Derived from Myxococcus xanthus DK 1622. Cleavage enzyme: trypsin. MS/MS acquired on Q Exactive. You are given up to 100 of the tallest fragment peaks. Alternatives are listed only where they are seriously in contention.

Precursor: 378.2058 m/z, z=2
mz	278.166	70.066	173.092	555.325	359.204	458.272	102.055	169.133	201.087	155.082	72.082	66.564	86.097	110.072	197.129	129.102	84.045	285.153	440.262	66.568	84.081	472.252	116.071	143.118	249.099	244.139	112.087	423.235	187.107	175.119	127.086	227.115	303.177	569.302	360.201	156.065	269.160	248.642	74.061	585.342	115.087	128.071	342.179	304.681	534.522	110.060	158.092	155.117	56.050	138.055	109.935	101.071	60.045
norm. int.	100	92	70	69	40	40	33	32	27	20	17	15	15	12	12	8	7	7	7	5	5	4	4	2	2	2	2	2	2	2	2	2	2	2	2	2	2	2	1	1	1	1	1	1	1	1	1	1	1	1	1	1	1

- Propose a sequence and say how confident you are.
  - AEPVSRP [fairly high, 85%]

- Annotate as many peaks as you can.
    116.071 y(1)
  359.204 y(3)
  458.272 y(4)
  555.325 y(5)
  278.166 y(5)²⁺
  201.087 b(2)
  342.179 y(3)-NH3
  440.262 y(4)-H2O
  269.160 y(5)-H2O²⁺
  173.092 a(2)
  169.133 internal PV-CO
  187.107 internal VS
  197.129 internal PV
  244.139 internal SR
  60.045 imm(S)
  70.066 imm(P)
  72.082 imm(V)
  84.045 imm(E-H2O)
  102.055 imm(E)
  112.087 imm(R-NH3)

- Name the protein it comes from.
  6-phosphofructokinase (pfkB, Q1D9T1), residues 309 to 315.

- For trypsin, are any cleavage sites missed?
  The peptide contains none.

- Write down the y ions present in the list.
  y1, y3, y4 and y5.

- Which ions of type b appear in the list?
  b2.